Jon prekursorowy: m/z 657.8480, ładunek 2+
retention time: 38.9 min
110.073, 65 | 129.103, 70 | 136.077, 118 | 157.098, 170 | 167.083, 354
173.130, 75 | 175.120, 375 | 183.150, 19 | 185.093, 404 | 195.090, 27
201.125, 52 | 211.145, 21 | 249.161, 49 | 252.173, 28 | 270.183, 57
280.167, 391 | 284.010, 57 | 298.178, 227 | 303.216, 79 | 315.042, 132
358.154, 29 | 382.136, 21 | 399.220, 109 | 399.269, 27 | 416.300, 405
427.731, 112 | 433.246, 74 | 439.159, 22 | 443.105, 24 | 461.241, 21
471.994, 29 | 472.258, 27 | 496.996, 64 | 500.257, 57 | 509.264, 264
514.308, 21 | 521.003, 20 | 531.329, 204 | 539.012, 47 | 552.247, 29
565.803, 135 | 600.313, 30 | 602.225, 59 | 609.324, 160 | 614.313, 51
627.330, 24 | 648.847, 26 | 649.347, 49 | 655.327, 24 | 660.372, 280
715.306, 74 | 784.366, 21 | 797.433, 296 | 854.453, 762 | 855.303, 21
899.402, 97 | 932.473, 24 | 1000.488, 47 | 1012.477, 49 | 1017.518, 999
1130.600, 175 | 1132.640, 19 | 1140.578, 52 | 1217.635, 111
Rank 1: PSIYGHEDIKR 0.99
Chemical formula: C58H91N17O18
Theoretical neutral mass: 1313.6728 Da
Precursor mass error: +6.6 ppm
Share of listed intensity explained: 88%
Bond coverage: 10 of 10
From protein: DNA replication licensing factor MCM2 (MCM2, P49736)
Position in protein: 483-493
Precursor neutral mass: 1313.681 Da
Residues whose order the peaks leave open: none
Matched peaks: 1017.518 -> y8; 854.453 -> y7; 416.300 -> y3; 185.093 -> b2; 280.167 -> b3-H2O; 175.120 -> y1; 167.083 -> b2-H2O; 797.433 -> y6; 660.372 -> y5; 509.264 -> y8^2; 298.178 -> b3; 531.329 -> y4; 1130.600 -> y9; 157.098 -> a2; 609.324 -> y10^2; 565.803 -> y9^2; 136.077 -> Y immonium; 427.731 -> y7^2; 1217.635 -> y10; 399.220 -> y6^2; 899.402 -> b8; 303.216 -> y2; 173.130 -> int SI-CO; 433.246 -> a4; 110.073 -> H immonium; 500.257 -> b5-H2O; 270.183 -> a3; 201.125 -> int SI; 1140.578 -> b10; 1012.477 -> b9; 1000.488 -> y8-NH3; 600.313 -> y10-H2O^2; 358.154 -> int YGH; 195.090 -> int GH; 648.847 -> precursor-H2O^2; 627.330 -> a6; 655.327 -> b6; 439.159 -> int GHED; 784.366 -> b7; 461.241 -> b4; 382.136 -> int HED

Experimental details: Organism(s): Homo sapiens. The technique used to fragment the peptides was HCD.